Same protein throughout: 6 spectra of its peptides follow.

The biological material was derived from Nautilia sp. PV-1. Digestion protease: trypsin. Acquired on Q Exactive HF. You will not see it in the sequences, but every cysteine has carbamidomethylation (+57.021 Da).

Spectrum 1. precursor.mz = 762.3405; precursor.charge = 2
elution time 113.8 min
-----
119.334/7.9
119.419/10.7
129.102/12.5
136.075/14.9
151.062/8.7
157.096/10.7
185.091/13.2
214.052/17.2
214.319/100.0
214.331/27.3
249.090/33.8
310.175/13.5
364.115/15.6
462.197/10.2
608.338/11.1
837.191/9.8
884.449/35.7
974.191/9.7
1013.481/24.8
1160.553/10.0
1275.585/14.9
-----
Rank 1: TM[Oxidation]DFEFEANIYK (99%)
Matched peaks: 129.102 is y1-H2O, 136.075 is imm Y, 185.091 is b2-CH4SO, 249.090 is b2, 310.175 is y2, 364.115 is b3, 462.197 is internal-FEAN, 608.338 is y5, 884.449 is y7, 1013.481 is y8, 1160.553 is y9, 1275.585 is y10

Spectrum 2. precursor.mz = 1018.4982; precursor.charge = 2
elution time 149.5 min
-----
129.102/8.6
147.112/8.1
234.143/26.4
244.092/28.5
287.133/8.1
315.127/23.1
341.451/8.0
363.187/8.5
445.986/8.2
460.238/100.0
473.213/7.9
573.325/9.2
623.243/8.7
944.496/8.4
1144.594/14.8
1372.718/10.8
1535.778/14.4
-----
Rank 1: GADAWYDLSIEELLPESK (99%)
Matched peaks: 129.102 is y1-H2O, 147.112 is y1, 234.143 is y2, 244.092 is b3, 287.133 is a4, 315.127 is b4, 363.187 is y3, 460.238 is y4, 573.325 is y5, 944.496 is y8, 1144.594 is y10, 1372.718 is y12, 1535.778 is y13

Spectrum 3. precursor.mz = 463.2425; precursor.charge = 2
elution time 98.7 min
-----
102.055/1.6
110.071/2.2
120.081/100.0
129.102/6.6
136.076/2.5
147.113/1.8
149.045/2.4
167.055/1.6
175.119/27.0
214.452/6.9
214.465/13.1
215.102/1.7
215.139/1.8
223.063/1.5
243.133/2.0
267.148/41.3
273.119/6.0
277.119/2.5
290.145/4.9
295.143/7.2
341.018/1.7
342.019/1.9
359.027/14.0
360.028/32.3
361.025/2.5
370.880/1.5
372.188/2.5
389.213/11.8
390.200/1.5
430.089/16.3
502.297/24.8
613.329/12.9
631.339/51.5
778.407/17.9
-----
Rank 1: FFEIVDR (99%)
Matched peaks: 102.055 is imm E, 120.081 is imm F, 175.119 is y1, 215.102 is internal-VD, 215.139 is internal-EI-CO, 243.133 is internal-EI, 267.148 is a2, 273.119 is y2-NH3, 277.119 is internal-FE, 290.145 is y2, 295.143 is b2, 372.188 is y3-NH3, 389.213 is y3, 390.200 is internal-FEI, 502.297 is y4, 613.329 is y5-H2O, 631.339 is y5, 778.407 is y6

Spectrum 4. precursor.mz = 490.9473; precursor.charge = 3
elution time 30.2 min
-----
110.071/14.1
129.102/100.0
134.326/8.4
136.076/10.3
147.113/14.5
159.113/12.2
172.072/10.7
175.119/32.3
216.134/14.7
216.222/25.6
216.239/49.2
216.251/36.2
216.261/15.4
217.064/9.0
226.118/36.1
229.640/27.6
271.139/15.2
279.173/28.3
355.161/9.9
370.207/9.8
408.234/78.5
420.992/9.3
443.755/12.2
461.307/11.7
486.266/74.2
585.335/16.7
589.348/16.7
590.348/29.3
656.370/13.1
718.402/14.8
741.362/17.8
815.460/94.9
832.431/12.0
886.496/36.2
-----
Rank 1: SKGNVVAPQEVSKK (99%)
Matched peaks: 129.102 is y1-H2O, 147.113 is y1, 172.072 is internal-GN, 216.134 is b2, 226.118 is internal-PQ, 271.139 is internal-GNV, 355.161 is internal-PQE, 370.207 is internal-GNVV, 408.234 is y7 2+, 443.755 is y8 2+, 461.307 is y4, 486.266 is b5, 585.335 is b6, 590.348 is y5, 656.370 is b7, 718.402 is y6, 815.460 is y7, 886.496 is y8

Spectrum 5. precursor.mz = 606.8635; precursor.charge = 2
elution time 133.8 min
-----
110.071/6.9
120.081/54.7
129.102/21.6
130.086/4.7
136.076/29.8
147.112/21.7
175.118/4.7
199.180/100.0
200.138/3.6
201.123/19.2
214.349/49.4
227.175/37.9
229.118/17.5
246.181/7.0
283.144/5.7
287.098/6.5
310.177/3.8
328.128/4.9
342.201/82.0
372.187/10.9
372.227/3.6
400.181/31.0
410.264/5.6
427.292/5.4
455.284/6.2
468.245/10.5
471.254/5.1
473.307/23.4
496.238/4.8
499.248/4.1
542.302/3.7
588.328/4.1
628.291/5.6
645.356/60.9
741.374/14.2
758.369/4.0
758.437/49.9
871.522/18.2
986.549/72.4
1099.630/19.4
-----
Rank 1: ILDLLGDNLVK (99%)
Matched peaks: 129.102 is y1-H2O, 130.086 is y1-NH3, 147.112 is y1, 199.180 is a2, 201.123 is internal-LD-CO, 227.175 is b2, 229.118 is internal-LD, 246.181 is y2, 287.098 is internal-GDN, 342.201 is b3, 400.181 is internal-LGDN, 427.292 is a4, 455.284 is b4, 473.307 is y4, 588.328 is y5, 645.356 is y6, 758.437 is y7, 871.522 is y8, 986.549 is y9, 1099.630 is y10

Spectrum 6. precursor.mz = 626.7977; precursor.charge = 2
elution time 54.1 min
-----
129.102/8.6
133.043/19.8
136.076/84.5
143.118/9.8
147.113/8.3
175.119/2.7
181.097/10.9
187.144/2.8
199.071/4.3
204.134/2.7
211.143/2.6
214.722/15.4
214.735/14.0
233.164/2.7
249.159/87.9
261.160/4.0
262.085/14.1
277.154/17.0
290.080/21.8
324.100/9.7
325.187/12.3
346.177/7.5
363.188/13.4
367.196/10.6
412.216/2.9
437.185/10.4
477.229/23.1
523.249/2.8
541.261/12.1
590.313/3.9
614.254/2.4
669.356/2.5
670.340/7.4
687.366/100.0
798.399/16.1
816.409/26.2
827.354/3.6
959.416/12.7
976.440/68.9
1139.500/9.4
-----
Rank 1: LYCEPLNSEK (99%)
Matched peaks: 129.102 is y1-H2O, 133.043 is imm C(cam), 136.076 is imm Y, 147.113 is y1, 211.143 is internal-PL, 249.159 is a2, 262.085 is internal-CE-CO, 277.154 is b2, 290.080 is internal-CE, 324.100 is internal-YC, 325.187 is internal-PLN, 363.188 is y3, 412.216 is internal-PLNS, 437.185 is b3, 477.229 is y4, 541.261 is internal-PLNSE, 590.313 is y5, 669.356 is y6-H2O, 670.340 is y6-NH3, 687.366 is y6, 798.399 is y7-H2O, 816.409 is y7, 976.440 is y8, 1139.500 is y9

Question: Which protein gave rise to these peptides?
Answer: Isoleucine--tRNA ligase (ileS, B9L8Z9, Nautilia profundicola).

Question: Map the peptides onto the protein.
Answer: TMDFEFEANIYK (156-167), ILDLLGDNLVK (380-390), GADAWYDLSIEELLPESK (502-519), SKGNVVAPQEVSKK (609-622), LYCEPLNSEK (734-743), FFEIVDR (814-820).

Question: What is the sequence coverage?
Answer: The peptides include 72 of the 911 residues of the protein (8%).